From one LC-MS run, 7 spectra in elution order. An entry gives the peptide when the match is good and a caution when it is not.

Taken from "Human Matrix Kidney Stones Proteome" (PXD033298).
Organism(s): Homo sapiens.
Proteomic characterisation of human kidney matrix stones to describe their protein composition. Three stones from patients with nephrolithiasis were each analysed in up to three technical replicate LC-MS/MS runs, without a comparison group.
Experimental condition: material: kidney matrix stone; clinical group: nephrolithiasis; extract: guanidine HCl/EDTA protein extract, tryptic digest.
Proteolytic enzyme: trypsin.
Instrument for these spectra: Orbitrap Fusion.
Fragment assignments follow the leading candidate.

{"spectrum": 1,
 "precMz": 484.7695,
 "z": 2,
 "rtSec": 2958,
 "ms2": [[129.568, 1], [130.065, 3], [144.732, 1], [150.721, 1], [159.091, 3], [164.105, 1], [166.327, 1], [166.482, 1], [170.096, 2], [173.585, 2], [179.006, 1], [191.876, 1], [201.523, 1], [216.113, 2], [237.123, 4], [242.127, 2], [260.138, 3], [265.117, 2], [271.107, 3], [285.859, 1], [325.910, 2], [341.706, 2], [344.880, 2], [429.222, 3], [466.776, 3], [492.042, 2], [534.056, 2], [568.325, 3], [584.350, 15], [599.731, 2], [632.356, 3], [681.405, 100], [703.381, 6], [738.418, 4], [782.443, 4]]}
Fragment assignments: 159.091 immonium W; 260.138 a2; 584.350 y5; 681.405 y6; 782.443 y7
Candidates, best first: {"WTPPRAQI": 0.40}

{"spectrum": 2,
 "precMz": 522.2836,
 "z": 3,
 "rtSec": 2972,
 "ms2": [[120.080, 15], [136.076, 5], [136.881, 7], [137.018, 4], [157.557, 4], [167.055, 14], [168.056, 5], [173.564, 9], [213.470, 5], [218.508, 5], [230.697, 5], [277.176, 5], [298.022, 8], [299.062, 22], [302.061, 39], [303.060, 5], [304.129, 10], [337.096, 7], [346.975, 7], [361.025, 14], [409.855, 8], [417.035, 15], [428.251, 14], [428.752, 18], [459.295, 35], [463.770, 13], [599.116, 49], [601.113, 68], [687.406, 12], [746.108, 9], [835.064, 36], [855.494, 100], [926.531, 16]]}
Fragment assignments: 120.080 immonium F; 136.076 immonium Y; 428.251 y8++; 459.295 y4; 463.770 y9++; 687.406 y6; 855.494 y8; 926.531 y9
Candidates, best first: {"LGFGTYAPAEVPKSK": 0.90}
Modifications: none

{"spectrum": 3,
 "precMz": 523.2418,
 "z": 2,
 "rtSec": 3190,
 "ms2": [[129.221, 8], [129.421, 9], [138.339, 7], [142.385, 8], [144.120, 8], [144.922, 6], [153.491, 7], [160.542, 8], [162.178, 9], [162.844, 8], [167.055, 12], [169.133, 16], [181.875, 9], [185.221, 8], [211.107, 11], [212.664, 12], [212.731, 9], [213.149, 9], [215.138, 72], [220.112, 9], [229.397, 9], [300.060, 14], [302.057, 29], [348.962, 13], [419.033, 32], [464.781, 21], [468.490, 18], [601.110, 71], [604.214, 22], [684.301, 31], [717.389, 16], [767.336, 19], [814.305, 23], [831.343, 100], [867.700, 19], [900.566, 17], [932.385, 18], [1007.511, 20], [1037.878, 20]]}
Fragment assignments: 211.107 b2-NH3; 215.138 y2; 684.301 b6; 814.305 b7-NH3; 831.343 b7; 932.385 y8
Candidates, best first: {"LNDGHFM(+15.99)PV": 0.40}

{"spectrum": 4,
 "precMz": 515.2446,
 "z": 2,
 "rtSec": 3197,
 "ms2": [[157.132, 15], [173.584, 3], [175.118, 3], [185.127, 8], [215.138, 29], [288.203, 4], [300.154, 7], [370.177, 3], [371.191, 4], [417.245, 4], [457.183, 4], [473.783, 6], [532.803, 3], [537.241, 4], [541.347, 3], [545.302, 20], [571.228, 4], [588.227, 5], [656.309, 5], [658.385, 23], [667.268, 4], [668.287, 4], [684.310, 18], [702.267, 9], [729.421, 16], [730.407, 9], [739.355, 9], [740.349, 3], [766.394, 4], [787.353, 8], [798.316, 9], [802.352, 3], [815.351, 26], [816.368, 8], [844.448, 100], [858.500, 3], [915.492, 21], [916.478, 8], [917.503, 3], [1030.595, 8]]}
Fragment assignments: 215.138 y2; 457.183 int(DGHF); 537.241 b5; 684.310 b6; 787.353 a7; 798.316 b7-NH3; 802.352 y7; 815.351 b7
Candidates, best first: {"LNDGHFMPV": 0.98}
Modifications: none

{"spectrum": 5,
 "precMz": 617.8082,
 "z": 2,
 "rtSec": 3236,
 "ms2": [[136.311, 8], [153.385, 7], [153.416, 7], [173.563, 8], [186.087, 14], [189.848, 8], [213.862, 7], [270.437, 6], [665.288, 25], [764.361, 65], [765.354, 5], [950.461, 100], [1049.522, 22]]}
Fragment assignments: 186.087 b2; 665.288 y5; 764.361 y6; 950.461 y8; 1049.522 y9
Candidates, best first: {"ANVSVVDLTC[+58.0055]R": 0.90}

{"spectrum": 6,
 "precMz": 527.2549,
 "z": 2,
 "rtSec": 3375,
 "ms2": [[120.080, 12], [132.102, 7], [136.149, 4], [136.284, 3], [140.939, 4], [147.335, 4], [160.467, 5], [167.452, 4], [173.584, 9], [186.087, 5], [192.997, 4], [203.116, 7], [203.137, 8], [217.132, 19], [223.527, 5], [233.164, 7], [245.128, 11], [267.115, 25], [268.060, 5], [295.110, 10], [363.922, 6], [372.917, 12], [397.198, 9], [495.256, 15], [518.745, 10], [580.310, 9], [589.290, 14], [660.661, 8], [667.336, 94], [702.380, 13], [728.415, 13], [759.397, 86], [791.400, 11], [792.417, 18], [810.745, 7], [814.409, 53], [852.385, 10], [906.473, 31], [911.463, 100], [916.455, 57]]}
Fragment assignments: 120.080 immonium F; 132.102 y1; 203.137 y2; 267.115 a2; 295.110 b2; 495.256 p-CH4SO++; 518.745 p-NH3++; 589.290 y5; 702.380 y6; 759.397 y7; 906.473 y8
Candidates, best first: {"M(+15.99)FGIDRDAI": 0.99}
Modifications: oxidation on M1

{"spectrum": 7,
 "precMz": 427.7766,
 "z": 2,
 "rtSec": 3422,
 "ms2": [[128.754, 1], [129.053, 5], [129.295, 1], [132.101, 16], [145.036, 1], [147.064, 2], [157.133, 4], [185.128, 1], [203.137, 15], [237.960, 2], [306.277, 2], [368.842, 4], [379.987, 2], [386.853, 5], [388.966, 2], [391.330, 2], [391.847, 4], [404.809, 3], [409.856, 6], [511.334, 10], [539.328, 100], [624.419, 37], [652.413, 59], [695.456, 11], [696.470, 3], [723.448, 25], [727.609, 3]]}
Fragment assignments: 132.101 y1; 185.128 y2-H2O; 203.137 y2; 511.334 a5; 539.328 b5; 624.419 a6; 652.413 b6; 695.456 a7; 723.448 b7
Candidates, best first: {"RTPALIAL": 0.60}